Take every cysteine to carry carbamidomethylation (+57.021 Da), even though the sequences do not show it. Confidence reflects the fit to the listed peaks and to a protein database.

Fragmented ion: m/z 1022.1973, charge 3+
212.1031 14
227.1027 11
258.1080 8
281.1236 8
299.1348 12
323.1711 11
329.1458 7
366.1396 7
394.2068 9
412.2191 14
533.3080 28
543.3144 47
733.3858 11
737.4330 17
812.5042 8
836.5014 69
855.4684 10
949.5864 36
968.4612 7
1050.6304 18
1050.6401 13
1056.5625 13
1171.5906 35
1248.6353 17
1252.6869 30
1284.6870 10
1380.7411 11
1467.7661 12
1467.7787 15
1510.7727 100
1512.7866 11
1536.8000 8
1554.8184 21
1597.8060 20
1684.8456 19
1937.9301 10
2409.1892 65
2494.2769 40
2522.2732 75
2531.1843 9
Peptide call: RPTPATLVLTSDQSSPEIDEDRIPNSLL 0.99
PTMs: none; Molecular formula: C131H218N36O48; Cleavages seen: 14 of 27; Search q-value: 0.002; Source protein: Protein phosphatase 1 regulatory subunit 1A (Ppp1r1a, Q9ERT9); Residues: 33-60; Termini: one end was not made by the enzyme; Order not shown by the fragments: R1-L7, S11-D12, P16-E17, E20-D21, P24-L28
Marked peaks:
212.1031 14 "int PN"
227.1027 11 "int PE"
258.1080 8 "?"
281.1236 8 "int PNS-H2O"
299.1348 12 "int PNS"
323.1711 11 "?"
329.1458 7 "?"
366.1396 7 "?"
394.2068 9 "?"
412.2191 14 "int IPNS"
533.3080 28 "?"
543.3144 47 "y5"
733.3858 11 "?"
737.4330 17 "b7"
812.5042 8 "y7"
836.5014 69 "b8"
855.4684 10 "?"
949.5864 36 "b9"
968.4612 7 "?"
1050.6304 18 "b10"
1050.6401 13 "?"
1056.5625 13 "y9"
1171.5906 35 "y10"
1248.6353 17 "?"
1252.6869 30 "b12"
1284.6870 10 "y11"
1380.7411 11 "b13"
1467.7661 12 "?"
1467.7787 15 "b14"
1510.7727 100 "y13"
1512.7866 11 "?"
1536.8000 8 "b15-H2O"
1554.8184 21 "b15"
1597.8060 20 "y14"
1684.8456 19 "y15"
1937.9301 10 "?"
2409.1892 65 "b22"
2494.2769 40 "a23"
2522.2732 75 "b23"
2531.1843 9 "?"

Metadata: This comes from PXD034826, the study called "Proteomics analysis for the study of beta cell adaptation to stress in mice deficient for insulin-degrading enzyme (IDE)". The material is from Mus musculus. The digest was prepared with trypsin. The spectra were recorded on timsTOF. Where isotope peaks gave a fragment's charge, it was converted to its singly charged m/z.